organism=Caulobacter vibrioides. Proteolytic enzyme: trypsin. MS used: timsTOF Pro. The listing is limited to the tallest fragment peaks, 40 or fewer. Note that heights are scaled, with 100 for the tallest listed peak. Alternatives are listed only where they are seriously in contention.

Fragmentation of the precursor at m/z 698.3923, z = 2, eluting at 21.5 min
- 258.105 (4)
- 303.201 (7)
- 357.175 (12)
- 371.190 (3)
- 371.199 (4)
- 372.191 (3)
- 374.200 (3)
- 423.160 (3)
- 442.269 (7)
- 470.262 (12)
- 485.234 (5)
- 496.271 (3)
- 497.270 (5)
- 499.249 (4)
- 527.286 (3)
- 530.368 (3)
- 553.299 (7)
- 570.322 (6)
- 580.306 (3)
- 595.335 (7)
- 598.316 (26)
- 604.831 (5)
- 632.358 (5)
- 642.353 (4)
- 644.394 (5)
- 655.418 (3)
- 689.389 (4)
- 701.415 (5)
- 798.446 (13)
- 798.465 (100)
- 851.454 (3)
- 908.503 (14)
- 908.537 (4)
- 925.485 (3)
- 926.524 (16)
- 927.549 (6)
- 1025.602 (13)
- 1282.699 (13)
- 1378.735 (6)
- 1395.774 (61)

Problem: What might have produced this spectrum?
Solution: IGAEVQPGDILVGK, firm

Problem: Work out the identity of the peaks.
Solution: internal GAE 258.105; y3 303.201; internal EVQ 357.175; b4 371.190; b5 470.262; internal PGDIL 496.271; a6 570.322; b6-H2O 580.306; b6 598.316; y12-NH3^2+ 604.831; y6 644.394; precursor-H2O^2+ 689.389; y7 701.415; y8 798.465; y9 926.524; y10 1025.602; y13 1282.699; precursor 1395.774

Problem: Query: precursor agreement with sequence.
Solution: Calc. m/z 698.3957, error -4.9 ppm.

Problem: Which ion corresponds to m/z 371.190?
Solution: m/z 371.190: b4, the first 4 residues (IGAE), charge 1+.

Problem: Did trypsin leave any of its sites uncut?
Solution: Count: 0.

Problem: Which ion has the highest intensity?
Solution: Peak m/z 798.465 -> y8: the last 8 residues (PGDILVGK), charge 1+.